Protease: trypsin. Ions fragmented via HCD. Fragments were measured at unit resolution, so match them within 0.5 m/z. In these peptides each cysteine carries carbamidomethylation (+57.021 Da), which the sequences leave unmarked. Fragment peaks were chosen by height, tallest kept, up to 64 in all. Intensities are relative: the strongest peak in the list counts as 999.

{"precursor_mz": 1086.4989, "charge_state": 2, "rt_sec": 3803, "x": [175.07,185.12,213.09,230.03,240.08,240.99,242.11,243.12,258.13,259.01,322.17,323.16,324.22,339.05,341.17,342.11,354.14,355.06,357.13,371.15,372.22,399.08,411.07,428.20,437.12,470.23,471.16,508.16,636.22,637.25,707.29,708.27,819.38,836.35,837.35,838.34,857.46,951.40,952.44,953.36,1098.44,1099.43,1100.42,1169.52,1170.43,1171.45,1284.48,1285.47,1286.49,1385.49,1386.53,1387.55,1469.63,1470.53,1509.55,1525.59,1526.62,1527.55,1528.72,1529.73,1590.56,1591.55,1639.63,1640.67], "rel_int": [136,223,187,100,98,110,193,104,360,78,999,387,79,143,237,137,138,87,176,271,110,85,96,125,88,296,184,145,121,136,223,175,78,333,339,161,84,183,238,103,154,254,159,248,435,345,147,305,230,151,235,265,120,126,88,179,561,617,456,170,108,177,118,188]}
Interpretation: VLQELGM(+15.99)TDAFDEAQADFR - 99%
Modified residues: oxidation on M7
Theoretical neutral mass: 2170.9841 Da
Precursor error: -0.4 ppm
Matched intensity: 30%
Measured neutral mass: 2170.983 Da
Ion assignments: 175.07 y1 | 185.12 a2 | 213.09 b2 | 322.17 y2 | 341.17 b3 | 437.12 y3 | 470.23 b4 | 508.16 y4 | 636.22 y5 | 707.29 y6 | 819.38 y7-NH3 | 836.35 y7 | 951.40 y8 | 1098.44 y9 | 1169.52 y10 | 1284.48 y11 | 1385.49 y12